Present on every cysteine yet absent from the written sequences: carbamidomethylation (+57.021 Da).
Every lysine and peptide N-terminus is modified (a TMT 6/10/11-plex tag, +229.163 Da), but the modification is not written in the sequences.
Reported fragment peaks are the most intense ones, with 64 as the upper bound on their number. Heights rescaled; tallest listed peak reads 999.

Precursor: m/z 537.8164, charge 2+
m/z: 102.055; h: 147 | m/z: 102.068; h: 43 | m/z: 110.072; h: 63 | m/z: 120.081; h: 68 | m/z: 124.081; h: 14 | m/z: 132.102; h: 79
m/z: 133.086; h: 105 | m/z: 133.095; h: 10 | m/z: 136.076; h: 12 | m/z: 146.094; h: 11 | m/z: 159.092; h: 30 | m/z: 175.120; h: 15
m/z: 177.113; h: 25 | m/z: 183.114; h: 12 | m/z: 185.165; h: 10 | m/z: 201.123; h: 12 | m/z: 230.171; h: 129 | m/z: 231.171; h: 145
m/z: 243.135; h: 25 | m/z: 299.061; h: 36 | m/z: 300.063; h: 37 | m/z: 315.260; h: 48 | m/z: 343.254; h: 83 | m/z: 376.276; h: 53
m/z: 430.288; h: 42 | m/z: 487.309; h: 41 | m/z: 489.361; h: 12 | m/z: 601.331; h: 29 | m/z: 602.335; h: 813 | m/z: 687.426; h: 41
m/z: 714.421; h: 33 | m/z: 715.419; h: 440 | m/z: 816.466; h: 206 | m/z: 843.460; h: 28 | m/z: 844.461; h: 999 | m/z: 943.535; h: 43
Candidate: ISGDLEVL
How sure: 99%
Mods: only the fixed ones | Chemical formula: C45[13C]4H84N9[15N]O16 | Monoisotopic mass: 1073.6171 Da | Mass error: +1.0 ppm | Intensity explained: 83% | Precursor neutral mass: 1073.618 Da | Termini: one end was not made by the enzyme | Residues whose order the peaks leave open: none
Interpreted peaks:
102.055  imm E
132.102  y(1)
230.171  cleaved tag
231.171  y(2)
243.135  int LE
315.260  a(1)
343.254  b(1)
430.288  b(2)
487.309  b(3)
602.335  b(4)
687.426  a(5)
715.419  b(5)
816.466  a(6)
844.461  b(6)
943.535  b(7)

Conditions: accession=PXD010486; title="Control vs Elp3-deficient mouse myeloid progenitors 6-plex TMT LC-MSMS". The analysed material came from Mus musculus. Sample details: material: bone marrow myeloid progenitor cells (Lineage- Sca1- Kit+); genotypes mixed: control (Elp3 floxed) and Elp3-deficient (Elp3 floxed vav-iCre), 3 each. Digestion enzyme: trypsin. Instrument of acquisition: Q Exactive.